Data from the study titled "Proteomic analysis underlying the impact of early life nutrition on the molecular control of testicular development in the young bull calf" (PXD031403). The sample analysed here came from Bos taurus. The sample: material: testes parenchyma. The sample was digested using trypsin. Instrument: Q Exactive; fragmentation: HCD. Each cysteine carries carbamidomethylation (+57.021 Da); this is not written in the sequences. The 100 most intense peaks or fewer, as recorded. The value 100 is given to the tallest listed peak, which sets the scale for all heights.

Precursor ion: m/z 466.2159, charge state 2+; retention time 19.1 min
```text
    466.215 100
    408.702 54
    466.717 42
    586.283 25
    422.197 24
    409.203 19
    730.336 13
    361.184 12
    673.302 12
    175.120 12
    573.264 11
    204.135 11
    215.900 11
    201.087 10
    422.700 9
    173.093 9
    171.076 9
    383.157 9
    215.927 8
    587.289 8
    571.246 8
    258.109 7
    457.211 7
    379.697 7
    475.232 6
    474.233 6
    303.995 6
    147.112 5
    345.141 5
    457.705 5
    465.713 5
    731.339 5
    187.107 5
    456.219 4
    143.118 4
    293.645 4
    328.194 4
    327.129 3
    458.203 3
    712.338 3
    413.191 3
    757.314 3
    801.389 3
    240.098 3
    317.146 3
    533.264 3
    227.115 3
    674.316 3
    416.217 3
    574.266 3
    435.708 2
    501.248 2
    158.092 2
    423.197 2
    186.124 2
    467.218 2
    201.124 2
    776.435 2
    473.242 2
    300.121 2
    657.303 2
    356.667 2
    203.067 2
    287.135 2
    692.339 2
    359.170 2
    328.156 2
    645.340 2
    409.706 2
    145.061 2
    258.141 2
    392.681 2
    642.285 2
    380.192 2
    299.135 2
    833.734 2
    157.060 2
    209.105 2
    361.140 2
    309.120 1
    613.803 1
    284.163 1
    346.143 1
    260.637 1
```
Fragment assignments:
  175.120 y1 +R
  361.184 y3 +Q[Deamidated]G
  475.232 y4 +N
  674.316 y6 +AQ
  201.087 b2 +AE
  258.109 b3 +G
  457.211 b5 +AQ
  571.246 b6 +N
  757.314 b8 +Q[Deamidated]G
  158.092 y1-NH3
  657.303 y6-NH3
  240.098 b3-H2O
  173.093 a2
  457.705 precursor-NH3(2+)
  466.215 precursor(2+)
  458.203 precursor-NH3(2+)+i
  466.717 precursor(2+)+i
  467.218 precursor(2+)+2i
What it could be:
- AEGAQNQ[Deamidated]GR (0.80)
- something unlisted (0.20)